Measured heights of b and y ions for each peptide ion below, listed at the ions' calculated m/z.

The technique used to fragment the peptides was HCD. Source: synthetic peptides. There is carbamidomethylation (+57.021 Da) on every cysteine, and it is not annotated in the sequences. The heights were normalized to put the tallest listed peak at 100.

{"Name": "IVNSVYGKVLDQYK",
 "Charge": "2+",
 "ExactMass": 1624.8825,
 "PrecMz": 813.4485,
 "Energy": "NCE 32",
 "data": [[147.113,15,"y1"],[213.160,40,"b2"],[310.176,19,"y2"],[327.203,19,"b3"],[414.235,21,"b4"],[438.235,21,"y3"],[513.303,7,"b5"],[553.262,17,"y4"],[557.301,8,"y9^2"],[606.835,6,"y10^2"],[650.351,13,"y11^2"],[666.346,24,"y5"],[676.366,9,"b6"],[707.372,42,"y12^2"],[756.906,21,"y13^2"],[765.414,25,"y6"],[861.483,3,"b8"],[893.509,10,"y7"],[950.531,53,"y8"],[960.551,10,"b9"],[1113.594,100,"y9"],[1188.662,9,"b11"],[1212.662,16,"y10"],[1299.694,15,"y11"],[1316.721,2,"b12"],[1413.737,22,"y12"]]}

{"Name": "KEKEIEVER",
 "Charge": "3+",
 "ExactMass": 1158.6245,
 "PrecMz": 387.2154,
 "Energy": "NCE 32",
 "data": [[175.119,56,"y1"],[202.119,5,"y3^2"],[258.145,13,"b2"],[304.162,48,"y2"],[403.230,100,"y3"],[516.272,3,"y8^2"],[532.273,88,"y4"],[645.357,32,"y5"],[757.409,7,"b6"],[774.399,28,"y6"]]}

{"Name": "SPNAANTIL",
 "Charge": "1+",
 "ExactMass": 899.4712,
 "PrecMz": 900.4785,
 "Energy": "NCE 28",
 "data": [[185.092,8,"b2"],[245.186,3,"y2"],[299.135,16,"b3"],[346.234,1,"y3"],[370.172,71,"b4"],[441.209,100,"b5"],[460.277,3,"y4"],[531.314,2,"y5"],[555.252,56,"b6"],[602.351,2,"y6"],[656.300,73,"b7"],[769.384,47,"b8"],[813.446,4,"y8"]]}

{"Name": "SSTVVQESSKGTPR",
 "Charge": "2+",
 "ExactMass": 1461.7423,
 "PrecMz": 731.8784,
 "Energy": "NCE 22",
 "data": [[272.172,53,"y2"],[276.119,15,"b3"],[373.219,33,"y3"],[375.187,48,"b4"],[430.241,70,"y4"],[474.256,28,"b5"],[495.254,22,"y9^2"],[544.788,47,"y10^2"],[558.336,17,"y5"],[594.323,29,"y11^2"],[644.846,34,"y12^2"],[645.368,30,"y6"],[861.442,70,"y8"],[989.501,100,"y9"],[1033.516,26,"b10"],[1090.537,18,"b11"],[1191.585,32,"b12"]]}

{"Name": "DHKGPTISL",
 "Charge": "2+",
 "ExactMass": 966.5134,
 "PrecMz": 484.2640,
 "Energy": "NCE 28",
 "data": [[132.102,21,"y1"],[219.134,100,"y2"],[253.093,33,"b2"],[318.659,3,"b6^2"],[332.218,3,"y3"],[375.201,19,"b7^2"],[381.188,9,"b3"],[418.717,32,"b8^2"],[426.751,14,"y8^2"],[438.210,5,"b4"],[530.318,2,"y5"],[535.262,1,"b5"],[587.340,5,"y6"],[636.310,17,"b6"],[715.435,28,"y7"],[749.394,60,"b7"],[836.426,11,"b8"]]}